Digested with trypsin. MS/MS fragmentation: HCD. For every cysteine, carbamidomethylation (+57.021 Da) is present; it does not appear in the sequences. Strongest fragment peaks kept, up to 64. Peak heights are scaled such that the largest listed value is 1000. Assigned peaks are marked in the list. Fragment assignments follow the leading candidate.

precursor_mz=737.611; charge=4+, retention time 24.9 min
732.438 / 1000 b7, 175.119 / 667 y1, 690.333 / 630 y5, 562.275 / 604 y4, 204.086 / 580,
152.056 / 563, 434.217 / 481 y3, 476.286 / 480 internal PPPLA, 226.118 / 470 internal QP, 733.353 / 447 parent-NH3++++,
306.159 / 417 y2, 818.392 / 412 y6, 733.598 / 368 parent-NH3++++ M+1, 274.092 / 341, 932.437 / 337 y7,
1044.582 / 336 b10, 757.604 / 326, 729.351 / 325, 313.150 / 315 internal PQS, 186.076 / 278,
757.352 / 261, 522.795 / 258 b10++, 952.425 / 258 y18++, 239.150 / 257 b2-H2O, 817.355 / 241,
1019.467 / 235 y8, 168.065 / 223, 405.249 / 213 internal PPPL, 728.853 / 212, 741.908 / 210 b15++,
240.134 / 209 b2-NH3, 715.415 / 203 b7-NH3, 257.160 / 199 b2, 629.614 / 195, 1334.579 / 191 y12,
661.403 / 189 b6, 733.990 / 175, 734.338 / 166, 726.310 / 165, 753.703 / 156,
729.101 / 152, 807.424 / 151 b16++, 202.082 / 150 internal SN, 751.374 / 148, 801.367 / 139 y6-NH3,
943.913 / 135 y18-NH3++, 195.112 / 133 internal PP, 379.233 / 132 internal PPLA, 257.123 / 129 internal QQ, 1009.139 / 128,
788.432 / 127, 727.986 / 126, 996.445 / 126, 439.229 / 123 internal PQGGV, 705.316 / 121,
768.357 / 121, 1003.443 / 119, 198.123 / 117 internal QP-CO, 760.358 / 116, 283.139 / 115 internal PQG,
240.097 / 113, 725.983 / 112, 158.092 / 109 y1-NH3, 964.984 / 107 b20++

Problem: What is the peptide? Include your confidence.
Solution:
1) KQPPPLAPQSPQGGVMGGSNSNQQQQMR	high, 99%